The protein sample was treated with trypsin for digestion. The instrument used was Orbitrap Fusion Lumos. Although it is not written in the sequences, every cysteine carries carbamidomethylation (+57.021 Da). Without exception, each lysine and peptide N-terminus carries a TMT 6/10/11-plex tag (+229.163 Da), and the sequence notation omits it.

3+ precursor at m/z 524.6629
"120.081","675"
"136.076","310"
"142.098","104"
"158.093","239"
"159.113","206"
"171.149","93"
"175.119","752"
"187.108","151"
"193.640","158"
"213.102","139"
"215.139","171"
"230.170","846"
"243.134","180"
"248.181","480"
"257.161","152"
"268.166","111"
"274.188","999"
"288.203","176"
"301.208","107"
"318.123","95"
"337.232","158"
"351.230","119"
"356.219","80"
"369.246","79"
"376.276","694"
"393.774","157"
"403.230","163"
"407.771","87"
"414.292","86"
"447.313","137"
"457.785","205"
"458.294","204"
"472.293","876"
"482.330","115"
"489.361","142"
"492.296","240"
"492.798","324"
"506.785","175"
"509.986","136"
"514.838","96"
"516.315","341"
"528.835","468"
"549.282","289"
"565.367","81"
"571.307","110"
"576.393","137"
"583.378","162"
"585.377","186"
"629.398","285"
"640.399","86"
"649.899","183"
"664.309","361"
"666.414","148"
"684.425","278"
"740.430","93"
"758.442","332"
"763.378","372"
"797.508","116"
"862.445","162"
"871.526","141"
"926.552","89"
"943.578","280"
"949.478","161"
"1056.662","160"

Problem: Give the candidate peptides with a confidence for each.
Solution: RLTTLELLEVR
Match probability: 99%

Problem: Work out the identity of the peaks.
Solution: 175.119 y1, 274.188 y2, 403.230 y3, 516.315 y4, 629.398 y5, 758.442 y6, 871.526 y7, 193.640 b1^2, 351.230 b4^2, 407.771 b5^2, 943.578 b6, 472.293 b6^2, 1056.662 b7, 528.835 b7^2, 585.377 b8^2, 649.899 b9^2, 158.093 y1-NH3, 257.161 y2-NH3, 740.430 y6-H2O, 482.330 b2-NH3, 583.378 b3-NH3, 684.425 b4-NH3, 797.508 b5-NH3, 926.552 b6-NH3, 215.139 internal LT, 243.134 internal LE, 356.219 internal LEL, 230.170 cleaved tag

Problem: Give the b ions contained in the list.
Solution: b1, b4, b5, b6, b7, b8 and b9.

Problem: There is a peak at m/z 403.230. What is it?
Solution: The peak at m/z 403.230 is assigned to y3, which represents the last 3 residues (EVR), charge 1+.

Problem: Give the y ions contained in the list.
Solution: y1, y2, y3, y4, y5, y6 and y7.